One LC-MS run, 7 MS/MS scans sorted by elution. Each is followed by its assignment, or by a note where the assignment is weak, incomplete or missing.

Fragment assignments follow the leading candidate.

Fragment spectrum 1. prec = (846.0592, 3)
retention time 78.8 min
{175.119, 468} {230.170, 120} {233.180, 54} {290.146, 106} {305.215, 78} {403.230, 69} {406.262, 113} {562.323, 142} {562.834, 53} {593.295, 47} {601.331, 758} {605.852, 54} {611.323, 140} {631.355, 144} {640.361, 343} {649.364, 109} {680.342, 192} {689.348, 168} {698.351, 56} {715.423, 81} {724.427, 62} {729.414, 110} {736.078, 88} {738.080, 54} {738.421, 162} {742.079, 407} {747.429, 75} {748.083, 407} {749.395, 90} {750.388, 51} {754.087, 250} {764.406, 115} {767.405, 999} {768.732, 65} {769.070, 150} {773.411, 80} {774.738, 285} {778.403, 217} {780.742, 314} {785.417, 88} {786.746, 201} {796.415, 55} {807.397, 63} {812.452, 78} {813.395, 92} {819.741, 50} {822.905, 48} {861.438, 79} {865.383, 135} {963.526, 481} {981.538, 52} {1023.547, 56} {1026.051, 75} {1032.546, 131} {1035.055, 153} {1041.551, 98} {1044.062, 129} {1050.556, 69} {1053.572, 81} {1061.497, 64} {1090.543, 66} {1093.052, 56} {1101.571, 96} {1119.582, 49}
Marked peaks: y1 at 175.119, y2 at 290.146, y3 at 403.230, y5 at 601.331, y7 at 865.383, y9 at 1061.497, b1 at 406.262, b5^2+ at 611.323, y7-H3PO4 at 767.405, y9-H3PO4 at 963.526, b6-H3PO4^2+ at 605.852, b7-H3PO4^2+ at 689.348, p-H3PO4^3+ at 813.395, tag ion at 305.215
Peptide call: [TMTpro]-TSS[Phospho]K[TMTpro]ESS[Phospho]PVPS[Phospho]PTLDR
Reliability: tentative, 40%
Next best: [TMTpro]-TS[Phospho]SK[TMTpro]ESS[Phospho]PVPS[Phospho]PTLDR (speculative, 35%); [TMTpro]-TSS[Phospho]K[TMTpro]ES[Phospho]SPVPS[Phospho]PTLDR (speculative, 10%); [TMTpro]-TS[Phospho]SK[TMTpro]ES[Phospho]SPVPS[Phospho]PTLDR (speculative, 10%)
From protein: Spectrin beta chain, non-erythrocytic 1 (Sptbn1, Q62261)
Species: Mus musculus

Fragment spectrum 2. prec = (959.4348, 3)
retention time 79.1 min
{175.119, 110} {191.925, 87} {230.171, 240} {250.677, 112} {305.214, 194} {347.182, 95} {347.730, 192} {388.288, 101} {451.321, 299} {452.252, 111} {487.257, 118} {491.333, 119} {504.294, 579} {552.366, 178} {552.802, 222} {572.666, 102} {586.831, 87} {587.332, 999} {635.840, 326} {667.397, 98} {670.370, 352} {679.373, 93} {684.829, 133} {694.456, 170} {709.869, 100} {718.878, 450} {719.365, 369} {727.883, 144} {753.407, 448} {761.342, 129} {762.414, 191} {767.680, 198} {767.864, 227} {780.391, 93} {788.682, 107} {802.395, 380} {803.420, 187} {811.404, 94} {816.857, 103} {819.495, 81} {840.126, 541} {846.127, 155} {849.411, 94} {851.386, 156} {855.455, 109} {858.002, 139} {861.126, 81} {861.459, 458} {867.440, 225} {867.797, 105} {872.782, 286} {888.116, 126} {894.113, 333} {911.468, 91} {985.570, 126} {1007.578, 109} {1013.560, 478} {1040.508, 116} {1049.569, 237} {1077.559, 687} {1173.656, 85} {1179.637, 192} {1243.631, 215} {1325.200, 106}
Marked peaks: y1 at 175.119, y3 at 694.456, y3^2+ at 347.730, y6 at 1007.578, y6^2+ at 504.294, b1 at 452.252, b5 at 780.391, b8 at 1077.559, y8-H3PO4 at 1173.656, y8-H3PO4^2+ at 587.332, y10-H3PO4^2+ at 719.365, y12-H3PO4^2+ at 851.386, b6-CH4SO at 803.420, b6-H2O at 849.411, b8-CH4SO at 1013.560, b10-H3PO4 at 1243.631, a8 at 1049.569, tag ion at 305.214
Peptide call: [TMTpro]-M[Oxidation]GPSSSPIPS[Phospho]PS[Phospho]PS[Phospho]PTDSK[TMTpro]R
Reliability: fair, 80%
Next best: [TMTpro]-M[Oxidation]GPSSS[Phospho]PIPSPS[Phospho]PS[Phospho]PTDSK[TMTpro]R (speculative, 5%); other (speculative, 15%)
From protein: Protein kinase C gamma type (Prkcg, P63318)
Species: Mus musculus

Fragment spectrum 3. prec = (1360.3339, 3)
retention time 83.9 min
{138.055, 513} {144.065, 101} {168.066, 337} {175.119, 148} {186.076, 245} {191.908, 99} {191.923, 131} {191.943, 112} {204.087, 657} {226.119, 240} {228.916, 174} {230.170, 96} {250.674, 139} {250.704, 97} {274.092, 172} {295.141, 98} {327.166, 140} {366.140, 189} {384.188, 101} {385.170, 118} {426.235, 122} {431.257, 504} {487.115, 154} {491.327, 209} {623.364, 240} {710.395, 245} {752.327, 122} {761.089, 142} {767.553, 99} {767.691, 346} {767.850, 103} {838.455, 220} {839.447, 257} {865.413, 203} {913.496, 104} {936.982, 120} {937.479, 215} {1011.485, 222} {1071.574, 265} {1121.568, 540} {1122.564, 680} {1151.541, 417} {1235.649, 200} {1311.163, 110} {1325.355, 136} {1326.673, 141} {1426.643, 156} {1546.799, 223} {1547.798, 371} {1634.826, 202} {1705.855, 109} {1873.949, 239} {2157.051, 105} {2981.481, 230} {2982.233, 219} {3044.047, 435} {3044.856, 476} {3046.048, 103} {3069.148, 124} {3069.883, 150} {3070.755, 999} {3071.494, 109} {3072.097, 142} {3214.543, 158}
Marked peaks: y1 at 175.119, y5 at 623.364, y6 at 710.395, y7 at 839.447, y10 at 1122.564, y11 at 1235.649, y14 at 1547.798, y15 at 1634.826, y16 at 1705.855, y18 at 1873.949, y18^2+ at 937.479, y26^2+ at 1326.673, b7 at 1011.485, b11 at 1426.643, b2-H3PO4 at 431.257, b5-H2O at 752.327, b6-H2O at 865.413, b7-H3PO4 at 913.496, b9-H3PO4 at 1071.574, b9-H2O at 1151.541, internal PAAS at 327.166, internal QGTP at 384.188, internal PSQL at 426.235
Peptide call: [TMTpro]-GS[Phospho]PGSIQGTPC[Carbamidomethyl]PGTQLGPQPAASPSQLPADQ[Deamidated]SPHTLR as its M+1 isotope
Reliability: tentative, 60%
Next best: [TMTpro]-GS[Phospho]PGSIQGTPC[Carbamidomethyl]PGTQLGPQPAASPSQ[Deamidated]LPADQSPHTLR as its M+1 isotope (speculative, 20%); other (speculative, 20%)
From protein: Rho GTPase-activating protein 44 (Arhgap44, Q5SSM3)
Species: Mus musculus

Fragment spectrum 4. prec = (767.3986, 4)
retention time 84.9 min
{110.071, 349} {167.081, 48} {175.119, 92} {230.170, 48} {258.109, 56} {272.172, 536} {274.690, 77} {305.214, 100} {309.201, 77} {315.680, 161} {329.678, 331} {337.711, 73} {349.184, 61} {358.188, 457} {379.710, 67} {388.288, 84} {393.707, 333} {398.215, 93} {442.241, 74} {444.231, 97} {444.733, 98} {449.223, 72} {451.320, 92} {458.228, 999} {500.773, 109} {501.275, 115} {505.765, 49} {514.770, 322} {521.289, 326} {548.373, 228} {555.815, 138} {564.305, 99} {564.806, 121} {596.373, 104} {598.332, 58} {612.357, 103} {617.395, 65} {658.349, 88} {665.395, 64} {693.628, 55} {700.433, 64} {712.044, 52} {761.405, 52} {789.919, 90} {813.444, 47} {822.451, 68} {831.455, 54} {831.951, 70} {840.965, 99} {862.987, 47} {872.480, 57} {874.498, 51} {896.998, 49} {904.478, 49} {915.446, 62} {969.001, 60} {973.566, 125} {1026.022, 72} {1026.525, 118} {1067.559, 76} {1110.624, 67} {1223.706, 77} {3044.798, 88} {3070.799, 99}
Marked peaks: y1 at 451.320, y2 at 548.373, y2^2+ at 274.690, y3^2+ at 358.188, b5 at 761.405, b6 at 874.498, b7 at 973.566, b8 at 1110.624, b8^2+ at 555.815, b9 at 1223.706, b9^2+ at 612.357, b12^2+ at 789.919, b14^2+ at 904.478, b15^2+ at 969.001, b16^2+ at 1026.022, y3-H3PO4 at 617.395, y3-H3PO4^2+ at 309.201, y3-H2O^2+ at 349.184, imm H at 110.071, tag ion at 305.214, b16^2+ isotope at 1026.525
Peptide call: [TMTpro]-PGSSQLVHIPEETQENISTS[Phospho]PK[TMTpro]
Reliability: firm, 98%
Modifications: a TMTpro tag on the N-terminus, phosphorylation on S20 and a TMTpro tag on K22
Cleavages seen: 12 of 21
From protein: Phospholipid phosphatase-related protein type 4 (Plppr4, Q7TME0)
Species: Mus musculus

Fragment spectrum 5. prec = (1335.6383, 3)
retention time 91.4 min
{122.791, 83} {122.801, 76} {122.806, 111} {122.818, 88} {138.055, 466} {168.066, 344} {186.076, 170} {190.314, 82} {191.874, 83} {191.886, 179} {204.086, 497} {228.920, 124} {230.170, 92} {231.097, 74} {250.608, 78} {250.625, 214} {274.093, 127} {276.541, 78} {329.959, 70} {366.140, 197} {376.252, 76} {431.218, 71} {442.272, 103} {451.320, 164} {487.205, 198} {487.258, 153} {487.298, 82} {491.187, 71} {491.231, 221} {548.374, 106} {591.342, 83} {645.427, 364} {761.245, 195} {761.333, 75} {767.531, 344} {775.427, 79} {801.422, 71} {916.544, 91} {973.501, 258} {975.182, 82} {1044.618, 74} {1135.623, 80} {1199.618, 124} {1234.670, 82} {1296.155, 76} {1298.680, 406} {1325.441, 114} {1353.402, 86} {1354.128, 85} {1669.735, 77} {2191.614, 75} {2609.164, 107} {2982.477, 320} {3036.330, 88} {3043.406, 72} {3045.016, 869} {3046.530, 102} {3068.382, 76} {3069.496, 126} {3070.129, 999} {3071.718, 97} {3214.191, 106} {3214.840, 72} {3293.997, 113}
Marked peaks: y1 at 451.320, y2 at 548.374, y3 at 645.427, y6 at 916.544, y8 at 1044.618, y23 at 2609.164, b1 at 442.272, b6 at 973.501, b6^2+ at 487.258, b8 at 1199.618, b9 at 1298.680, y28-H3PO4 at 3046.530, b9-CH4SO at 1234.670
Peptide call: [TMTpro]-HVDM[Oxidation]GLPEVPPPC[Carbamidomethyl]GPSTS[Phospho]PSSTSLEAGPSSPPK[TMTpro] as its M+1 isotope
Reliability: speculative, 35%
Next best: [TMTpro]-HVDM[Oxidation]GLPEVPPPC[Carbamidomethyl]GPSTSPSSTS[Phospho]LEAGPSSPPK[TMTpro] as its M+1 isotope (speculative, 10%); [TMTpro]-HVDM[Oxidation]GLPEVPPPC[Carbamidomethyl]GPSTSPSS[Phospho]TSLEAGPSSPPK[TMTpro] as its M+1 isotope (speculative, 10%); [TMTpro]-HVDM[Oxidation]GLPEVPPPC[Carbamidomethyl]GPSTSPS[Phospho]STSLEAGPSSPPK[TMTpro] as its M+1 isotope (speculative, 10%); other (speculative, 35%)

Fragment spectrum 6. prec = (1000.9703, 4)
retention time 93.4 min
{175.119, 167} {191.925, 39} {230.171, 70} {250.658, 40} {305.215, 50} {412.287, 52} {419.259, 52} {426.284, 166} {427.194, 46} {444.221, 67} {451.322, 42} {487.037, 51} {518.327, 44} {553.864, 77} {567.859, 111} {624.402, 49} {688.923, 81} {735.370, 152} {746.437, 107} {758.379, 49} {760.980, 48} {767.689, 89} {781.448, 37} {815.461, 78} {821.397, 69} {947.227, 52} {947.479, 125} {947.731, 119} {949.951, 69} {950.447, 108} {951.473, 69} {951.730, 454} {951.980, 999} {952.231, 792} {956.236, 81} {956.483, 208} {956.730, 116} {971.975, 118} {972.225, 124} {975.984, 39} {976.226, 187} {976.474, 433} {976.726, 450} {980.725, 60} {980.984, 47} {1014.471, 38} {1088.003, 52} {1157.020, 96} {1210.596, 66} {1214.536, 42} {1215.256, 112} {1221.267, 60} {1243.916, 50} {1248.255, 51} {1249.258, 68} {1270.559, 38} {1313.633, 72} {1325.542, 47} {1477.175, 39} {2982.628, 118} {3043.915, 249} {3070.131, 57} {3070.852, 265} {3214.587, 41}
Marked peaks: y1 at 175.119, y4 at 444.221, y7 at 758.379, y12 at 1313.633, y13^2+ at 735.370, y15^2+ at 821.397, y18^2+ at 949.951, y19^2+ at 1014.471, y20^2+ at 1088.003, b1 at 419.259, b2^2+ at 426.284, b4^2+ at 518.327, b5^2+ at 567.859, b6^2+ at 624.402, b7^2+ at 688.923, b8^2+ at 746.437, y4-NH3 at 427.194, p-H3PO4^4+ at 976.226, tag ion at 305.215, y18^2+ isotope at 950.447, p-H3PO4^4+ isotope at 976.474, p-H3PO4^4+ 2nd isotope at 976.726
Peptide call: [TMTpro]-NK[TMTpro]PSVLEDS[Phospho]S[Phospho]FEGAEGDRPEVTESINPGDR as its M+1 isotope
Reliability: firm, 99%
Modifications: a TMTpro tag on the N-terminus, a TMTpro tag on K2, phosphorylation on S9 and phosphorylation on S10
Cleavages seen: 16 of 29
From protein: Lysosomal-trafficking regulator (Lyst, P97412)
Species: Mus musculus

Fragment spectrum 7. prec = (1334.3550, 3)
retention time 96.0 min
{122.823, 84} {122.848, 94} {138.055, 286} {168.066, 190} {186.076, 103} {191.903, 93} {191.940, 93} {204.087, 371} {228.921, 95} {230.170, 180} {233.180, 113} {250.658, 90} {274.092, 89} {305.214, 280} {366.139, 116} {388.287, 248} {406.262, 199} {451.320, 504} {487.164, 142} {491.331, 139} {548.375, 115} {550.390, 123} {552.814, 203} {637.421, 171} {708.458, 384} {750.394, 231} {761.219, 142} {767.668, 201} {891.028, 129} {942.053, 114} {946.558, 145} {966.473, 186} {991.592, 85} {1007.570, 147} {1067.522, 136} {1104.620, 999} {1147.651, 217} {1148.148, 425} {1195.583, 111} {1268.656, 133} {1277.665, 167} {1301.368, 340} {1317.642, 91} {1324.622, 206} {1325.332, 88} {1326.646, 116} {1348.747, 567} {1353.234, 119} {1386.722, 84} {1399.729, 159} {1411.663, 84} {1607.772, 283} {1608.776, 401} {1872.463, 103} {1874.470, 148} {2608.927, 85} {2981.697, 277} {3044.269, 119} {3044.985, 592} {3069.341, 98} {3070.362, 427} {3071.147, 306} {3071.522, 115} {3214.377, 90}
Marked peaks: y1 at 451.320, y2 at 550.390, y3 at 637.421, y4 at 708.458, y7 at 1007.570, y8 at 1104.620, y8^2+ at 552.814, y10 at 1348.747, y11^2+ at 891.028, y16^2+ at 1147.651, b1 at 406.262, b4 at 750.394, b6 at 966.473, b7 at 1067.522, b8 at 1195.583, b9 at 1324.622, b10 at 1411.663, b12-H3PO4 at 1607.772, b18-NH3^2+ at 1317.642, b22-H2O at 3071.522, internal PSEVTK[TMTpro] at 946.558, tag ion at 305.214, y16^2+ isotope at 1148.148, b12-H3PO4 isotope at 1608.776
Peptide call: [TMTpro]-TQSESETQESLT[Phospho]PSEVTK[TMTpro]PFPPSDASVK[TMTpro] as its M+2 isotope
Reliability: good, 95%
Modifications: a TMTpro tag on the N-terminus, phosphorylation on T12, a TMTpro tag on K18 and a TMTpro tag on K28
Cleavages seen: 16 of 27
From protein: Ankyrin-2 (Ank2, Q8C8R3)
Species: Mus musculus

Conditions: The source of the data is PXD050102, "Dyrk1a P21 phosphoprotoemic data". The material is from Mus musculus. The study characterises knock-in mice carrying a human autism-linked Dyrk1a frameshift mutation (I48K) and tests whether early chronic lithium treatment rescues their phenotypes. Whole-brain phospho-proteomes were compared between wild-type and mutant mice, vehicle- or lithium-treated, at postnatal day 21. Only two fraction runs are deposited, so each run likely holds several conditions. The sample: material: whole brain; time: postnatal day 21; extract: phosphopeptide immunoaffinity enrichment. Protease for the digest: trypsin. Spectra were recorded on Orbitrap Fusion using HCD fragmentation.